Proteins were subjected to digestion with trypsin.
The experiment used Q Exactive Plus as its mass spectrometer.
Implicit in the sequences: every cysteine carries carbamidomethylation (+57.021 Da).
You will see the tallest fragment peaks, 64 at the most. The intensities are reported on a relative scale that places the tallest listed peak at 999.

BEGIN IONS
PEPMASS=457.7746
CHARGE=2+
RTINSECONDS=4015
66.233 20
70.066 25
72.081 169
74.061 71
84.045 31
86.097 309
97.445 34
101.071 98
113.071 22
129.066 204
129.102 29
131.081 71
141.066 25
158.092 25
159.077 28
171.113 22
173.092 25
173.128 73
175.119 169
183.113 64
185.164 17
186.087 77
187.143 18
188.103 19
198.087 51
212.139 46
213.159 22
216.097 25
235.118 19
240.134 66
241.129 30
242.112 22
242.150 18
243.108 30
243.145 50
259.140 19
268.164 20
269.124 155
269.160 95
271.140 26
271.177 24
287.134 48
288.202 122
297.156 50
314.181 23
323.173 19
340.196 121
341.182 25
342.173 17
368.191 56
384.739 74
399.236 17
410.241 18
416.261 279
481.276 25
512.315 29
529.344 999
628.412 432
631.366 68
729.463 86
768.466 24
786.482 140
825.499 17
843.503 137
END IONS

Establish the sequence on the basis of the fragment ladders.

The precursor at m/z 457.7746, charge 2+, has a neutral mass of 913.535 Da.

The y series goes from the C-terminus, and its starting value is water plus a proton (19.018):
y1 175.119: +156.101 = R
y2 288.202: +113.083 = L/I
y3 416.261: +128.059 = Q
y4 529.344: +113.083 = L/I
y5 628.412: +99.068 = V
y6 729.463: +101.051 = T
y7 786.482: +57.019 = G
y8 843.503: +57.021 = G
What remains between the final y ion and the whole peptide (MH+)? 71.04 = A

b series read N-terminus first; origin at a proton (1.007):
b? 129.066: +128.059 = a gap (could be Q, or A + G, in either order)
b? 186.087: +57.021 = G
b? 287.134: +101.047 = T

Result: AGGTVLQLR, 913.535 Da (calculated). The ladders do not distinguish L from I.

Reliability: very high
Ion assignments: y4 at 529.34 | y5 at 628.41 | imm. L/I at 86.10 | y3 at 416.26 | b2 at 129.07 | imm. V at 72.08 | y1 at 175.12 | b4-H2O at 269.12 | y7 at 786.48 | y8 at 843.50 | y2 at 288.20 | a2 at 101.07 | y6 at 729.46 | b3 at 186.09 | y7-H2O^2 at 384.74 | internal GT-CO at 131.08 | imm. T at 74.06 | b5-H2O at 368.19 | internal GGT-H2O at 198.09 | b4 at 287.13 | imm. Q-NH3 at 84.05 | y4-NH3 at 512.32 | internal GT at 159.08 | internal GT-H2O at 141.07 | b6-H2O at 481.28 | a3 at 158.09 | internal GGT at 216.10 | y7-H2O at 768.47 | y2-NH3 at 271.18 | internal VL at 213.16 | a4 at 259.14 | internal LQ at 242.15 | y8-H2O at 825.50 | y3-NH3 at 399.24 | internal VL-CO at 185.16